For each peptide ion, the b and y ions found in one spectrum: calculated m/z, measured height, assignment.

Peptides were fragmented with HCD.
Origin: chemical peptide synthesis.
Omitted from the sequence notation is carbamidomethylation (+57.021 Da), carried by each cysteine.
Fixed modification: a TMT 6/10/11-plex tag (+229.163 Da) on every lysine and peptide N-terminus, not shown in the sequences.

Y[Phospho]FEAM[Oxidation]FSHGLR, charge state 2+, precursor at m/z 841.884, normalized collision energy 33
add_peak(175.119, 1.00) "y1"
add_peak(288.203, 0.17) "y2"
add_peak(345.224, 0.54) "y3"
add_peak(473.200, 0.82) "b1"
add_peak(482.283, 0.51) "y4"
add_peak(569.315, 0.34) "y5"
add_peak(620.268, 0.28) "b2"
add_peak(698.286, 0.13) "b9++"
add_peak(716.384, 0.43) "y6"
add_peak(749.311, 0.73) "b3"
add_peak(754.828, 0.19) "b10++"
add_peak(820.348, 0.54) "b4"
add_peak(863.419, 0.09) "y7"
add_peak(934.456, 0.21) "y8"
add_peak(967.383, 0.15) "b5"
add_peak(1063.499, 0.10) "y9"
add_peak(1114.452, 0.12) "b6"
add_peak(1210.567, 0.16) "y10"
add_peak(1508.648, 0.17) "b10"

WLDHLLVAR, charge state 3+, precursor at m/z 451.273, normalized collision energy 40
add_peak(175.119, 0.39) "y1"
add_peak(246.156, 0.10) "y2"
add_peak(345.224, 0.32) "y3"
add_peak(354.729, 0.05) "y6++"
add_peak(391.213, 0.44) "b4++"
add_peak(416.250, 0.21) "b1"
add_peak(447.755, 0.04) "b5++"
add_peak(458.309, 0.84) "y4"
add_peak(529.334, 0.13) "b2"
add_peak(571.393, 0.36) "y5"
add_peak(644.361, 1.00) "b3"
add_peak(708.452, 0.03) "y6"
add_peak(781.419, 0.09) "b4"

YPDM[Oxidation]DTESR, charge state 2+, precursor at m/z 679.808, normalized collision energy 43
add_peak(175.119, 0.41) "y1"
add_peak(262.151, 1.00) "y2"
add_peak(391.194, 0.16) "y3"
add_peak(393.234, 0.92) "b1"
add_peak(490.286, 0.03) "b2"
add_peak(492.241, 0.75) "y4"
add_peak(605.313, 0.40) "b3"
add_peak(607.268, 0.09) "y5"
add_peak(754.304, 0.02) "y6"
add_peak(867.376, 0.03) "b5"
add_peak(966.383, 0.02) "y8"

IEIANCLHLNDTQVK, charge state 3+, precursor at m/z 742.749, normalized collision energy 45
add_peak(343.254, 0.32) "b1"
add_peak(376.276, 0.57) "y1"
add_peak(472.297, 1.00) "b2"
add_peak(475.344, 0.29) "y2"
add_peak(585.381, 0.88) "b3"
add_peak(590.821, 0.04) "b8++"
add_peak(603.403, 0.11) "y3"
add_peak(656.418, 0.84) "b4"
add_peak(704.450, 0.20) "y4"
add_peak(761.898, 0.01) "b11++"
add_peak(770.461, 0.79) "b5"
add_peak(819.477, 0.07) "y5"
add_peak(930.492, 0.52) "b6"
add_peak(933.520, 0.14) "y6"
add_peak(1043.576, 0.17) "b7"
add_peak(1046.604, 0.07) "y7"
add_peak(1183.663, 0.02) "y8"

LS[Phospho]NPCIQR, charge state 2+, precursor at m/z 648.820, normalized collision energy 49
add_peak(175.119, 1.00) "y1"
add_peak(303.178, 0.16) "y2"
add_peak(343.254, 0.41) "b1"
add_peak(416.262, 0.11) "y3"
add_peak(576.292, 0.05) "y4"
add_peak(673.345, 0.24) "y5"
add_peak(787.388, 0.09) "y6"

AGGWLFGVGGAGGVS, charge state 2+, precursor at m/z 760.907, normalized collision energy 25
add_peak(205.118, 0.13) "y2"
add_peak(504.241, 0.35) "y7"
add_peak(714.414, 0.54) "b5"
add_peak(861.482, 0.60) "b6"
add_peak(918.503, 0.49) "b7"
add_peak(1017.572, 1.00) "b8"
add_peak(1074.593, 0.20) "b9"
add_peak(1131.615, 0.15) "b10"
add_peak(1202.652, 0.30) "b11"